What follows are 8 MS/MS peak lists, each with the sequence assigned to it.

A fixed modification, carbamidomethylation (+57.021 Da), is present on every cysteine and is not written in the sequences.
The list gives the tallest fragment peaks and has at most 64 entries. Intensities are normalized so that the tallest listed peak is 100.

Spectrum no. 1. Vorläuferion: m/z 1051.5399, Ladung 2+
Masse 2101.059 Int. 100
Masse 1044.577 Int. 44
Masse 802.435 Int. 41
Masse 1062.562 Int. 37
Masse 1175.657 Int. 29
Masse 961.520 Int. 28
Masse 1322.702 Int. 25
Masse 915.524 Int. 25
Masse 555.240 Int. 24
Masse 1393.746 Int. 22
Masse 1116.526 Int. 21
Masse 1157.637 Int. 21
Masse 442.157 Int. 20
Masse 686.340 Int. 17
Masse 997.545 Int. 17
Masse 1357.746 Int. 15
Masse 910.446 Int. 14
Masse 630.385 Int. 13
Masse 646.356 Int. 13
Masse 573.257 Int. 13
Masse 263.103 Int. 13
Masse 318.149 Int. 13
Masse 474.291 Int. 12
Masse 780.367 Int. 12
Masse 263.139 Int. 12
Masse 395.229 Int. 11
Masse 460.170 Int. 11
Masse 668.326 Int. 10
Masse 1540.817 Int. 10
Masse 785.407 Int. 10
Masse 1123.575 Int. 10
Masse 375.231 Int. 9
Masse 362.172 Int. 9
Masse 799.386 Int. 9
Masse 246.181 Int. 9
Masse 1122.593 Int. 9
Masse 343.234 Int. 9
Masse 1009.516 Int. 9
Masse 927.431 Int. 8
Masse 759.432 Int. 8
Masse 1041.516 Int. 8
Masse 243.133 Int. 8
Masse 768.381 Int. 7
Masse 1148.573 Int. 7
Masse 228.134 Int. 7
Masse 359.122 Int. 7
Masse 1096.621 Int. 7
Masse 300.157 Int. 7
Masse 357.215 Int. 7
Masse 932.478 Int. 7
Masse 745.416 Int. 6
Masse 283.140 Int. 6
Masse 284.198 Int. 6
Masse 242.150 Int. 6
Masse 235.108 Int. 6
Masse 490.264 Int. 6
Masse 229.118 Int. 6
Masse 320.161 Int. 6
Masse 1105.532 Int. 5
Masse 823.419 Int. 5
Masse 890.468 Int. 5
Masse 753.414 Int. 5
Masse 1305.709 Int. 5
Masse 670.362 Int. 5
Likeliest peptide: DFVAEFAFITAMIGVDLSR, secure
Peak identities:
mz,ion
375.231,y3 +LSR
490.264,y4 +D
646.356,y6 +GV
759.432,y7 +I
890.468,y8 +M
961.520,y9 +A
1062.562,y10 +T
1175.657,y11 +I
1322.702,y12 +F
1393.746,y13 +A
1540.817,y14 +F
263.103,b2 +DF
362.172,b3 +V
780.367,b7
927.431,b8 +F
1157.637,y11-H2O
1305.709,y12-NH3
235.108,a2
300.157,internal VAE

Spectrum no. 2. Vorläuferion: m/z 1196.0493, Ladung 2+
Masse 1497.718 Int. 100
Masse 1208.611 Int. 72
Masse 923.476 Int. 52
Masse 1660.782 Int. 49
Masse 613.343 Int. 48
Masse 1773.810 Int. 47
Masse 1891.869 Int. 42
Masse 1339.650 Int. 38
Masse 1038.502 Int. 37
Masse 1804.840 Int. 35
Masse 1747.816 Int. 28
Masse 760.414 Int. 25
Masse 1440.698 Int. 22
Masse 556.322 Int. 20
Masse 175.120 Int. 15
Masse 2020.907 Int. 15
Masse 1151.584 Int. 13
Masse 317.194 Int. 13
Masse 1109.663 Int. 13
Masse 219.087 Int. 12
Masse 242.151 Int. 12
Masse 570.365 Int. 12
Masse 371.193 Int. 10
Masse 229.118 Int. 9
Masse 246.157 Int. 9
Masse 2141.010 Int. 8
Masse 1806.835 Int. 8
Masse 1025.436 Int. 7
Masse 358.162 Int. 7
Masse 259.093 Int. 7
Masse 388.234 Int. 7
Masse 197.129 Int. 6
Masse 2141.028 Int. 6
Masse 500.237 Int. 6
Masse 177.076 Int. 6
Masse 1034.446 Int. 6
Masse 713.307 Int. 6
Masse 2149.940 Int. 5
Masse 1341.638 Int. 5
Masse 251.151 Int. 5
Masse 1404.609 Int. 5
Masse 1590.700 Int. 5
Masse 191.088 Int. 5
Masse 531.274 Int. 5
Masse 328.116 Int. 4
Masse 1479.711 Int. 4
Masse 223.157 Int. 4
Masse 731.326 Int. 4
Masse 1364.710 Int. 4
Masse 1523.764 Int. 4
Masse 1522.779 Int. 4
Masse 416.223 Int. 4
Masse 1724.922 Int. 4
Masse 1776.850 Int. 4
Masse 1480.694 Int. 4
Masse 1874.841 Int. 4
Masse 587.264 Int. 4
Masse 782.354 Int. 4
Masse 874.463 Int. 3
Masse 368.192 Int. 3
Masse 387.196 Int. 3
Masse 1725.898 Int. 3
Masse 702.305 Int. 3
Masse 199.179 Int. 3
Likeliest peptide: AAVEESGSYGTMGLDYFGPAAAAR, secure
Peak identities:
mz,ion
175.120,y1 +R
246.157,y2 +A
317.194,y3 +A
388.234,y4 +A
556.322,y6 +PA
613.343,y7 +G
760.414,y8 +F
923.476,y9 +Y
1038.502,y10 +D
1151.584,y11 +L
1208.611,y12 +G
1339.650,y13 +M
1440.698,y14 +T
1497.718,y15 +G
1660.782,y16 +Y
1747.816,y17 +S
1804.840,y18 +G
1891.869,y19 +S
2020.907,y20 +E
2149.940,y21 +E
242.151,b3 +AAV
371.193,b4 +E
500.237,b5 +E
587.264,b6 +S
731.326,b8 +GS
1479.711,y15-H2O
1480.694,y15-NH3
1874.841,y19-NH3
713.307,b8-H2O
1034.446,b11-H2O
229.118,internal VE
259.093,internal EE
358.162,internal VEE

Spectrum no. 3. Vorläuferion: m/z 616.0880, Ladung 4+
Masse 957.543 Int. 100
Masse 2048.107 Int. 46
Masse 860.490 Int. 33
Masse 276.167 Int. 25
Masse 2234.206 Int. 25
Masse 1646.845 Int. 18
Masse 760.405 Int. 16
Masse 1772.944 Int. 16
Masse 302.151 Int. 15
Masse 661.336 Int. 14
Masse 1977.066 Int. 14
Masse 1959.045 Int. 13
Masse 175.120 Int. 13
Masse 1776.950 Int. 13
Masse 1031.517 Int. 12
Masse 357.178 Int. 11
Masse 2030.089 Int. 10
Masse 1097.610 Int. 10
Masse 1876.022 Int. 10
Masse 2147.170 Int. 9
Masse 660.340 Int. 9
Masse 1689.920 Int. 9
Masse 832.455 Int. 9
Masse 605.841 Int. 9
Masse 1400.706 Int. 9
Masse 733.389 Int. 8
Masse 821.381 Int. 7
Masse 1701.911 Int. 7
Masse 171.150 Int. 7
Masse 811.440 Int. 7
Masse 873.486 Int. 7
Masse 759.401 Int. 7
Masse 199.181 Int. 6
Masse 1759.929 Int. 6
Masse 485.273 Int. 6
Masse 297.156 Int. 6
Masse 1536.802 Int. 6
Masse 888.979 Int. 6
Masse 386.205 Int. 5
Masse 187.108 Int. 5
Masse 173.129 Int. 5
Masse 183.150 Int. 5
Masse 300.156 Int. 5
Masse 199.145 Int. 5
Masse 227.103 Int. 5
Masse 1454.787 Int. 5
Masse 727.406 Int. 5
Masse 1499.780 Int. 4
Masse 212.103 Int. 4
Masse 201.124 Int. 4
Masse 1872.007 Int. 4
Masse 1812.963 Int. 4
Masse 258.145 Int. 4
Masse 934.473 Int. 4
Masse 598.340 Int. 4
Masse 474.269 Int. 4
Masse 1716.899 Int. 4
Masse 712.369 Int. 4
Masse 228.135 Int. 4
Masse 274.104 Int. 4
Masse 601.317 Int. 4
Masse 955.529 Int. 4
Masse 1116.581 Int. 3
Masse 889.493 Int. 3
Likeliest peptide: AGVSVATVSHVLNETRPVRPDTR, secure
Peak identities:
mz,ion
175.120,y1 +R
276.167,y2 +T
727.406,y12²⁺
1689.920,y14 +HV
1776.950,y15 +S
888.979,y15²⁺
1876.022,y16 +V
1977.066,y17 +T
2048.107,y18 +A
2147.170,y19 +V
2234.206,y20 +S
228.135,b3 +AGV
485.273,b6 +SVA
733.389,b15²⁺
811.440,b16²⁺ +R
1759.929,y15-NH3
1959.045,y17-H2O
2030.089,y18-H2O
297.156,b4-H2O
1701.911,b17-NH3
258.145,internal SVA
357.178,internal LNE

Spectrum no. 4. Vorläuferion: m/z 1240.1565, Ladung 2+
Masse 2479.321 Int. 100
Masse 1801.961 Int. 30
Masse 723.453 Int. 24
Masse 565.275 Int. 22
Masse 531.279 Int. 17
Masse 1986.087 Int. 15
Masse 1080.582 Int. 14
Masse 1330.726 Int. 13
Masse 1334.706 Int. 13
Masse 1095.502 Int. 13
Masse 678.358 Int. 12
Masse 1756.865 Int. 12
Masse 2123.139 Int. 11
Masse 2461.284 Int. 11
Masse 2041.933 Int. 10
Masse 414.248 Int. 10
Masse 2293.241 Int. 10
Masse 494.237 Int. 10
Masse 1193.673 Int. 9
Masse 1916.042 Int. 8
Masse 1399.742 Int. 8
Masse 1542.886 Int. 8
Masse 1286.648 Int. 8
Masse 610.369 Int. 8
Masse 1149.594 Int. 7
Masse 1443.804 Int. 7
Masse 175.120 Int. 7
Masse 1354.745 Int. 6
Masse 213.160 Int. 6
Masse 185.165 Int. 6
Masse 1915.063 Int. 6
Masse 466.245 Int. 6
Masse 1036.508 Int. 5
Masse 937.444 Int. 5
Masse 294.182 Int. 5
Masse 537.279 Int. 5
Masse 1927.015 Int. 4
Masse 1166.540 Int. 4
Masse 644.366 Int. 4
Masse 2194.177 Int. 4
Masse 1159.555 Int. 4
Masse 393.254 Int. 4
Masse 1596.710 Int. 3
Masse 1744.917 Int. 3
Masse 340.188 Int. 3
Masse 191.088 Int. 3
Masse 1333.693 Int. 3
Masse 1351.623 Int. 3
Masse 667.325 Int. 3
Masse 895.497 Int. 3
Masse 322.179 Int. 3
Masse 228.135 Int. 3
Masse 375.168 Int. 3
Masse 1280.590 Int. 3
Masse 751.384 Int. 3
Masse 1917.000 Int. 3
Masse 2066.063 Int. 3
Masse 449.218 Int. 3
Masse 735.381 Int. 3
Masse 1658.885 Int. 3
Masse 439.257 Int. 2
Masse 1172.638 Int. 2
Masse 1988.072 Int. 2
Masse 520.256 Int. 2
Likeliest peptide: ADVAHAIGSDVLHLGQGDLPVPAAR, secure
Peak identities:
mz,ion
175.120,y1 +R
414.248,y4 +PAA
610.369,y6 +PV
723.453,y7 +L
895.497,y9 +GD
1080.582,y11 +GQ
1193.673,y12 +L
1330.726,y13 +H
1443.804,y14 +L
1542.886,y15 +V
1801.961,y18 +GSD
1986.087,y20 +AI
2123.139,y21 +H
2194.177,y22 +A
2293.241,y23 +V
494.237,b5
565.275,b6 +A
678.358,b7 +I
735.381,b8 +G
937.444,b10 +SD
1036.508,b11 +V
1149.594,b12 +L
1286.648,b13 +H
1399.742,b14 +L
1756.865,b18
2066.063,b21 +LPV
466.245,a5
537.279,a6
2479.321,parent
185.165,internal VL-CO
213.160,internal VL
294.182,internal PVP

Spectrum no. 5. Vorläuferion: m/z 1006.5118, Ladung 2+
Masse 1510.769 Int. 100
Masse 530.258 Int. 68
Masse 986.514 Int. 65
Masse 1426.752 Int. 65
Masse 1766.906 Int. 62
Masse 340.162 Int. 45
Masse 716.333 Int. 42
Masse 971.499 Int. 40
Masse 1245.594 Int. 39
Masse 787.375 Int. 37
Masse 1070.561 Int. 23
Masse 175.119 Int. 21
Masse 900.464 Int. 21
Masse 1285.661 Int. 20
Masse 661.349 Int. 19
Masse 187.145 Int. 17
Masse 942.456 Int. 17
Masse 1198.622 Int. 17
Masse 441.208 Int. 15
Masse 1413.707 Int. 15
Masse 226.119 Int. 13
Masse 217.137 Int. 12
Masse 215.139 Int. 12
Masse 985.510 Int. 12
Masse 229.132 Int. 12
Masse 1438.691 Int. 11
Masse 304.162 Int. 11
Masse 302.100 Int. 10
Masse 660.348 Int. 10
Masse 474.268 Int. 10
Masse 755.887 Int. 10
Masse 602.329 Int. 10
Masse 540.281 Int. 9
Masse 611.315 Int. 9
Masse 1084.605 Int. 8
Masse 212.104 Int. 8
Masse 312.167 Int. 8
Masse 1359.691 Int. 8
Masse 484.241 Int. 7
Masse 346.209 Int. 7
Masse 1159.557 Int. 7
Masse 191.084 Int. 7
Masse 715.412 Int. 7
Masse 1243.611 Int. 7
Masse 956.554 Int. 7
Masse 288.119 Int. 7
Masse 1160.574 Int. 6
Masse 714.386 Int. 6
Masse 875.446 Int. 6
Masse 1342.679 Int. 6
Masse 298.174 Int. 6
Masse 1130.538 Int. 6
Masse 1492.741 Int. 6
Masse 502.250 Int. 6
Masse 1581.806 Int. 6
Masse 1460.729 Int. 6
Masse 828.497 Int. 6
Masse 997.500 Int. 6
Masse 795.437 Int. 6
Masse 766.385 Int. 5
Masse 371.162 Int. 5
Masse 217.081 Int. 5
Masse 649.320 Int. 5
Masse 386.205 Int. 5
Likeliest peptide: TLTDAPQSQVALAWPEER, secure
Peak identities:
mz,ion
175.119,y1 +R
304.162,y2 +E
530.258,y4 +PE
716.333,y5 +W
787.375,y6 +A
900.464,y7 +L
971.499,y8 +A
1070.561,y9 +V
1198.622,y10 +Q
1285.661,y11 +S
1413.707,y12 +Q
1510.769,y13 +P
755.887,y13²⁺
1581.806,y14 +A
215.139,b2 +TL
502.250,b5 +TDA
942.456,b9
298.174,b3-H2O
484.241,b5-H2O
187.145,a2
997.500,parent-H2O²⁺
217.081,internal TD
226.119,internal PQ
288.119,internal TDA
386.205,internal SQVA
441.208,internal PQSQ
540.281,internal PQSQV
611.315,internal PQSQVA

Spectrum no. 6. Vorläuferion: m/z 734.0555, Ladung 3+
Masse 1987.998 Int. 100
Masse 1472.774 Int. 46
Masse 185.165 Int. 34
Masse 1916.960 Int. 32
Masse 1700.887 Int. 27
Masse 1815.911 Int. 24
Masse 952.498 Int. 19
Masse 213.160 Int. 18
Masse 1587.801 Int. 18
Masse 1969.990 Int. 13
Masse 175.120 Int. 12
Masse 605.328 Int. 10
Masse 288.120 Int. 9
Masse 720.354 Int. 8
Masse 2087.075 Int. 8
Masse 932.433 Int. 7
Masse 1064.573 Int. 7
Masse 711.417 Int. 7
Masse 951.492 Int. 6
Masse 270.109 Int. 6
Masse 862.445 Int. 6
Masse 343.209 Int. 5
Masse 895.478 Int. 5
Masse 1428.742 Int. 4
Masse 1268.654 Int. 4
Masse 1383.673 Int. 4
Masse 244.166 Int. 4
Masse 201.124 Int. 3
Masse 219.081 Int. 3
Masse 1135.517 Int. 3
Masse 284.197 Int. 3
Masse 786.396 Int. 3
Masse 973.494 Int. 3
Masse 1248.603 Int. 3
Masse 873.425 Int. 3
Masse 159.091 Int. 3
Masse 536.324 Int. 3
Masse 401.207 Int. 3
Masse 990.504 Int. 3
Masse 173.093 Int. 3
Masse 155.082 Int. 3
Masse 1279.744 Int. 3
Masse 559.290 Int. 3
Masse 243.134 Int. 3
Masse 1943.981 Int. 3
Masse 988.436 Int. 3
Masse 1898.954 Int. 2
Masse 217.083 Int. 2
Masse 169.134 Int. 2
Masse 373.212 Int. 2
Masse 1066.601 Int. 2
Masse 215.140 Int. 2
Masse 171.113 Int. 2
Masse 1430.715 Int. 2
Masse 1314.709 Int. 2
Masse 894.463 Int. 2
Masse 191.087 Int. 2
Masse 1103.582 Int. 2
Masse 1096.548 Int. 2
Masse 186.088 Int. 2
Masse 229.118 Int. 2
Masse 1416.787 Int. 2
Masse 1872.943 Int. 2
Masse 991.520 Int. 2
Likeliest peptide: LVATDLDGTLLRPDDTISER, secure
Peak identities:
mz,ion
175.120,y1 +R
605.328,y5
720.354,y6 +D
932.433,y8 +PD
1314.709,y11 +LLR
1472.774,y13 +GT
1587.801,y14 +D
1700.887,y15 +L
1815.911,y16 +D
1916.960,y17 +T
1987.998,y18 +A
2087.075,y19 +V
213.160,b2 +LV
284.197,b3 +A
1898.954,y17-H2O
1969.990,y18-H2O
185.165,a2
155.082,internal AT-H2O
171.113,internal VA
173.093,internal AT
201.124,internal IS
215.140,internal TL
217.083,internal TD
229.118,internal DL
270.109,internal ATD-H2O
288.120,internal ATD
401.207,internal ATDL

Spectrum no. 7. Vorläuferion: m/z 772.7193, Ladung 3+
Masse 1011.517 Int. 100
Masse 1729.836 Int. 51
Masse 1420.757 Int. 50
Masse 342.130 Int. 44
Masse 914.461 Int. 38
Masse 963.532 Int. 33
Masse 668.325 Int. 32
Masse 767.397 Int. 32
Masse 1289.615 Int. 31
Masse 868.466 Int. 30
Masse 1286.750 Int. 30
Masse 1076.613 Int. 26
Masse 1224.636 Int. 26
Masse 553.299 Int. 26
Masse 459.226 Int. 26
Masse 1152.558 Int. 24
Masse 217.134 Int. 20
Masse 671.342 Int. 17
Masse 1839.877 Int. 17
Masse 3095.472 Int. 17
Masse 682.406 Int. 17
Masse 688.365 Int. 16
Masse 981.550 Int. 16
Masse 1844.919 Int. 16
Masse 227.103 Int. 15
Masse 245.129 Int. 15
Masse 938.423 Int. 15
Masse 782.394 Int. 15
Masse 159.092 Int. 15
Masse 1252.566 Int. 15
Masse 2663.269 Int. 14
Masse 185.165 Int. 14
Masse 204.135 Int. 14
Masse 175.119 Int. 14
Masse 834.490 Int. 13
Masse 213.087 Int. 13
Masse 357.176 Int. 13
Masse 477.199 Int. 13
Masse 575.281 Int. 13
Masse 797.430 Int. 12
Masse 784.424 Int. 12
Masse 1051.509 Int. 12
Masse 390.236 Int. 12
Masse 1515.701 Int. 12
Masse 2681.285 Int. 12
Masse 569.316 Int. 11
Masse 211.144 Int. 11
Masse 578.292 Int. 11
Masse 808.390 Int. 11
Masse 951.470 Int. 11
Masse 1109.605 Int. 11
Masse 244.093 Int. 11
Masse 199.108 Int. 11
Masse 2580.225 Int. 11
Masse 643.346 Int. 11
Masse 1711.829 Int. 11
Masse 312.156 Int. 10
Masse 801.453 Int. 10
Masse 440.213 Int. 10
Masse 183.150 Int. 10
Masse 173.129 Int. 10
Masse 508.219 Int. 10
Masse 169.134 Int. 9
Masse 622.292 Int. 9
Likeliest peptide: ALFNELLPEDYPFVDYSVGK, secure
Peak identities:
mz,ion
204.135,y2 +GK
390.236,y4 +SV
553.299,y5 +Y
668.325,y6 +D
767.397,y7 +V
914.461,y8 +F
1011.517,y9 +P
1289.615,y11 +DY
1515.701,y13 +PE
575.281,b5
688.365,b6 +L
801.453,b7 +L
671.342,b6-NH3
784.424,b7-NH3
342.130,internal PED
357.176,internal NEL
459.226,internal PFVD
622.292,internal PFVDY

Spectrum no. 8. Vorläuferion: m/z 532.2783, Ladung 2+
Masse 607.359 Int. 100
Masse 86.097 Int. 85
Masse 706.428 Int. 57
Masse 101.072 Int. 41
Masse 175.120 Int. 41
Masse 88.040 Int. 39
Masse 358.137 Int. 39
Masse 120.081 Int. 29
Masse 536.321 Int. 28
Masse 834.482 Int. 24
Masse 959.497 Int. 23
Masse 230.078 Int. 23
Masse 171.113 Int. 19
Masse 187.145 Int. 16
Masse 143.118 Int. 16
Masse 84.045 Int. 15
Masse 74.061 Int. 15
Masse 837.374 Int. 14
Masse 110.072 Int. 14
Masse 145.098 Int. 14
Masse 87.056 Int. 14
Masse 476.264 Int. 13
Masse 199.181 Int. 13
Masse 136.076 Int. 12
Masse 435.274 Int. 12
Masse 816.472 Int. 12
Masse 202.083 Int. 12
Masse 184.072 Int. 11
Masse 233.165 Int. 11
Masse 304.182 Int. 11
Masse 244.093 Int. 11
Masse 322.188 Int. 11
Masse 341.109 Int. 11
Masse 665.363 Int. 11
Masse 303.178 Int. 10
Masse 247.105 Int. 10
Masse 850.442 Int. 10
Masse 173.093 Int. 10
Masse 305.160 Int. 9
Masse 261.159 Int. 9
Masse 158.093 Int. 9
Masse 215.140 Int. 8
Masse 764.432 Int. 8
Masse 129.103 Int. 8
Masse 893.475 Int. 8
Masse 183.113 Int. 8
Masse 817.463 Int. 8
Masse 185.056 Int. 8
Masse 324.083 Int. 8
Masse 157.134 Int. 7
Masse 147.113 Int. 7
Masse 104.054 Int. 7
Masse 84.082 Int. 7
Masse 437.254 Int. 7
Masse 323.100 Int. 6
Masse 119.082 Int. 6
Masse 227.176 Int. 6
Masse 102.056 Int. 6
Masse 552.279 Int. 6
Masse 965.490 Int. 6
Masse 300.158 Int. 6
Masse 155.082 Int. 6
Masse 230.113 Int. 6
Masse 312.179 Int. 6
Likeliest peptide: NDQVATLFR, secure
Peak identities:
mz,ion
175.120,y1 +R
322.188,y2 +F
435.274,y3 +L
536.321,y4 +T
607.359,y5 +A
304.182,y5²⁺
706.428,y6 +V
834.482,y7 +Q
230.078,b2 +ND
358.137,b3 +Q
158.093,y1-NH3
305.160,y2-NH3
816.472,y7-H2O
817.463,y7-NH3
341.109,b3-NH3
87.056,a1
202.083,a2
143.118,internal VA-CO
145.098,internal AT-CO
155.082,internal AT-H2O
171.113,internal VA
173.093,internal AT
187.145,internal TL-CO
215.140,internal TL
233.165,internal LF-CO
244.093,internal DQ
261.159,internal LF
74.061,immonium T
84.045,immonium Q-NH3
86.097,immonium L/I
88.040,immonium D
101.072,immonium Q
120.081,immonium F

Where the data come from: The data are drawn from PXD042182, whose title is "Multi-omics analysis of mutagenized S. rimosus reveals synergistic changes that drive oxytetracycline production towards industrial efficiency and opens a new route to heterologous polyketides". The analysed material came from Streptomyces rimosus subsp. rimosus. Digest: trypsin. The instrument in this experiment was Q Exactive HF. Note that fragments of known charge are reported as if singly charged.